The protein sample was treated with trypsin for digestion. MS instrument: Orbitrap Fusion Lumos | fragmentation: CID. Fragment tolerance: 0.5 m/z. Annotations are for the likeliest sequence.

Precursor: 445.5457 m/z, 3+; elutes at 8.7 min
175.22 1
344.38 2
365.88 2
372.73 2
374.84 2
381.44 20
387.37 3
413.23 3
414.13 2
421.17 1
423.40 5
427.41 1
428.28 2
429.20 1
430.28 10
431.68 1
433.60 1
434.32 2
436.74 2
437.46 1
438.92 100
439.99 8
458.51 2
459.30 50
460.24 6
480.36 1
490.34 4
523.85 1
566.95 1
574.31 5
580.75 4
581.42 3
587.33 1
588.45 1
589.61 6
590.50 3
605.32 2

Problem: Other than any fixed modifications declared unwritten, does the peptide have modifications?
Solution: Affirmative: a TMT 6/10/11-plex tag on the N-terminus.

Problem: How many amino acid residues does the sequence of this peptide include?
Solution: The peptide has 9 residues.

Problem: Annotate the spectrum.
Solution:
490.34: y4
605.32: y5 +D
381.44: y6 2+ +R
438.92: y7 2+ +D
459.30: b2 +[TMT6plex]-ND
574.31: b3 +D
423.40: b5 2+ +RD
580.75: b8 2+ +NSN
460.24: b2 13C

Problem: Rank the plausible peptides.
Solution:
#1 [TMT6plex]-NDDRDNSNR | firm, 99%

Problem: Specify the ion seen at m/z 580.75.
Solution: That peak, m/z 580.75, is b8 2+: the first 8 residues (NDDRDNSN), charge 2+.

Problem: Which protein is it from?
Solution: SR-related and CTD-associated factor 4 (SCAF4, O95104), residues 1020 to 1028.

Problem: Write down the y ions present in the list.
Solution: y4, y5, y6 and y7.